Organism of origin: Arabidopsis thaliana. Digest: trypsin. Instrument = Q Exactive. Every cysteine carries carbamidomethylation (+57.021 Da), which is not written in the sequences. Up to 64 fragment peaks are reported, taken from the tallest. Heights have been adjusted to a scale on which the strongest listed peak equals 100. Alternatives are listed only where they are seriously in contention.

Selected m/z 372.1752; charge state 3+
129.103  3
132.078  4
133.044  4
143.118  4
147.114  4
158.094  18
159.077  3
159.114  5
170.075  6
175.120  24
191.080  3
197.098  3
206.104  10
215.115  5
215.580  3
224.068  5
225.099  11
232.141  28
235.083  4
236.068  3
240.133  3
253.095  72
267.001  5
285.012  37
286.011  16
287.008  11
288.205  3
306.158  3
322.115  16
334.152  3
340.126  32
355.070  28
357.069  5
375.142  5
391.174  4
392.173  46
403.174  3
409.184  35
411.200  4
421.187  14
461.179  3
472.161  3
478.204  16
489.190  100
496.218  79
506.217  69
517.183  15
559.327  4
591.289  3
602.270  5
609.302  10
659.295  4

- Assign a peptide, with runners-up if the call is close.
  * DHSVGLNCGR (confident)

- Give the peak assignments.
  175.12 y1 | 232.14 y2 | 392.17 y3 | 506.22 y4 | 253.10 b2 | 340.13 b3 | 496.22 b5 | 609.30 b6 | 158.09 y1-NH3 | 215.12 y2-NH3 | 489.19 y4-NH3 | 602.27 y5-NH3 | 659.30 y6-NH3 | 235.08 b2-H2O | 322.12 b3-H2O | 421.19 b4-H2O | 478.20 b5-H2O | 591.29 b6-H2O | 225.10 a2 | 133.04 imm C(cam)

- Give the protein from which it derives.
  Malate synthase (MLS, Q9LZC3), residues 281 to 290; the same sequence is also encoded elsewhere (other genes: 3).

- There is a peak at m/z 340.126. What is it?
  m/z 340.126 is labelled b3, which refers to the first 3 residues (DHS), charge 1+.